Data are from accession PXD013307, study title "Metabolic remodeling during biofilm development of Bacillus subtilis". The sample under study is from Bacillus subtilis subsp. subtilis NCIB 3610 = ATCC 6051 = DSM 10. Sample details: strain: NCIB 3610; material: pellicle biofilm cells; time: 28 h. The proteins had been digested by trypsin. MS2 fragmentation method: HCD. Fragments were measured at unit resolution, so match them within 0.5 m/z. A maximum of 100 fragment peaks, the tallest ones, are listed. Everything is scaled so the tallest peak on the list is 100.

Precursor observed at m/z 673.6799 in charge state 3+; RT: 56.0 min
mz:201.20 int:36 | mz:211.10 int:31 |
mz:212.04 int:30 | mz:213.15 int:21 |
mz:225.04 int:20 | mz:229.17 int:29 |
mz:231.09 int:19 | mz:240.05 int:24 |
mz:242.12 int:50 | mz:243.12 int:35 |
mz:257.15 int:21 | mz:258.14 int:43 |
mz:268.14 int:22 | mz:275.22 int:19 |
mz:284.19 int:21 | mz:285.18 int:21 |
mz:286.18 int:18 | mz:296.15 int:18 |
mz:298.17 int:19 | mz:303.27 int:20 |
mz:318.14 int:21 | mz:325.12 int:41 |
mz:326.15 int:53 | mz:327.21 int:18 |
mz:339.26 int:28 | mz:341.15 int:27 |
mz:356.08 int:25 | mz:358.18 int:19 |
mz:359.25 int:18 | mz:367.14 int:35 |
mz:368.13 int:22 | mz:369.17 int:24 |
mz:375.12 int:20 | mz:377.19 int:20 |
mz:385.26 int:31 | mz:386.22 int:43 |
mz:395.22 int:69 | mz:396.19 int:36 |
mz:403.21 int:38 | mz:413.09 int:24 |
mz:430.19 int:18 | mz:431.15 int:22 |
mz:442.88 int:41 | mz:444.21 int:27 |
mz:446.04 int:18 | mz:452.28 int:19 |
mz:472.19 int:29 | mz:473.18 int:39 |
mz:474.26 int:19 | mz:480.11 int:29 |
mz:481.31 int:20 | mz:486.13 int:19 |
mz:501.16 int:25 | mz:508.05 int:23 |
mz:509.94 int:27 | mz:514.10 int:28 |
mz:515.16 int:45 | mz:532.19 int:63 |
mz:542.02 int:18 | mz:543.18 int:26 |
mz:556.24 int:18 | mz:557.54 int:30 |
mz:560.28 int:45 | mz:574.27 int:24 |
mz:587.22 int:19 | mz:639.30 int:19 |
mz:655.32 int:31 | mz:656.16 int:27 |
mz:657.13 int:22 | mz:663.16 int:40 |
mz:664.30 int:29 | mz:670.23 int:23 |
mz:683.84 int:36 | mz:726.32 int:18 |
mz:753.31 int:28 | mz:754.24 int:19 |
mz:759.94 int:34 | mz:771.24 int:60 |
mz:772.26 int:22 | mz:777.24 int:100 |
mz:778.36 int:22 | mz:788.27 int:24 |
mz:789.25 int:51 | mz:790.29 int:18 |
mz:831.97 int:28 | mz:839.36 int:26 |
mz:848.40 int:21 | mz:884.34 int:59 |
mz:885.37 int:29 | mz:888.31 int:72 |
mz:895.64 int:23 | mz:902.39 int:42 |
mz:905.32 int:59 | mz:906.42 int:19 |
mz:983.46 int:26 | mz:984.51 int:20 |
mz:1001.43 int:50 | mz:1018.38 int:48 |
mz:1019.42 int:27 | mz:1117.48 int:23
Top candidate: NPLFDTTLVLQNMEQQK
Confidence in the match: 99%
Lower-ranked matches: none in contention
Calculated mass: 2018.0143 Da
Error: +1.8 ppm
Explained intensity: 29%
Backbone bonds with an ion: 12 of 16
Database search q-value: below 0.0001
Protein: Plipastatin synthase subunit D (ppsD, P94459)
Location: 1377-1393
Protein's organism: Bacillus subtilis
Fragment matches: 275.22 (y2); 325.12 (b3); 403.21 (y3); 442.88 (b8-H2O++); 472.19 (b4); 509.94 (y8++); 532.19 (y4); 587.22 (b5); 663.16 (y5); 771.24 (b7-H2O); 777.24 (y6); 778.36 (y6 isotope); 789.25 (b7); 790.29 (b7 isotope); 902.39 (b8); 905.32 (y7); 906.42 (y7 isotope); 983.46 (b9-H2O); 984.51 (b9-H2O isotope); 1001.43 (b9); 1018.38 (y8); 1019.42 (y8 isotope); 1117.48 (y9)